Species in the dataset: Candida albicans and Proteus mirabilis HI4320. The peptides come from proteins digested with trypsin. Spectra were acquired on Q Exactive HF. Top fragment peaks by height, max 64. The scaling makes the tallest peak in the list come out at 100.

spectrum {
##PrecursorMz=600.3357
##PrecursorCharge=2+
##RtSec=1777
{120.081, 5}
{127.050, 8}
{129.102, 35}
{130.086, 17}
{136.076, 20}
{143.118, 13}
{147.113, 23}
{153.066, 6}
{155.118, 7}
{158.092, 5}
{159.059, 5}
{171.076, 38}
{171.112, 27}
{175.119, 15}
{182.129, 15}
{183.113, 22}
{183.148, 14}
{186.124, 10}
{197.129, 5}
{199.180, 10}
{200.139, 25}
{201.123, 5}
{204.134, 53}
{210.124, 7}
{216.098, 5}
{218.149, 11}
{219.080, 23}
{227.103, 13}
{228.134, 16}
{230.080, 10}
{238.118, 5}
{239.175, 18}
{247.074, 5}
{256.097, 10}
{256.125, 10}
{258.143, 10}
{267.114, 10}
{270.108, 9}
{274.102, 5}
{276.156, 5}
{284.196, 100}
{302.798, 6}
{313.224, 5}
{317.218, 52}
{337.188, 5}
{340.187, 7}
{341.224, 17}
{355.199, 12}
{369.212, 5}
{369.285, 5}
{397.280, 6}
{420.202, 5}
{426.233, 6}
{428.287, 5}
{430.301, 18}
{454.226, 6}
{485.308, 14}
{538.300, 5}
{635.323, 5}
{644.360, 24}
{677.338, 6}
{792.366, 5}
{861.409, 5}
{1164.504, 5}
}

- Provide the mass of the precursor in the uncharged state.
  First m/z − 1.00728, then × 2: 1198.657 Da.

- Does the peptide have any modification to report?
  No.

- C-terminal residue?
  Lysine, written K.

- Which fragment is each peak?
  y1 (147.113), y2 (276.156), y6 (644.360), b2 (228.134), y1-H2O (129.102), y1-NH3 (130.086), y2-H2O (258.143), b2-H2O (210.124), b5-H2O (538.300), a2 (200.139), a3 (313.224)

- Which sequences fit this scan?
  QVLSQPSAIEK - confident, 99%

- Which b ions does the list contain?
  b2.

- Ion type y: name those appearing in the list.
  y1, y2 and y6.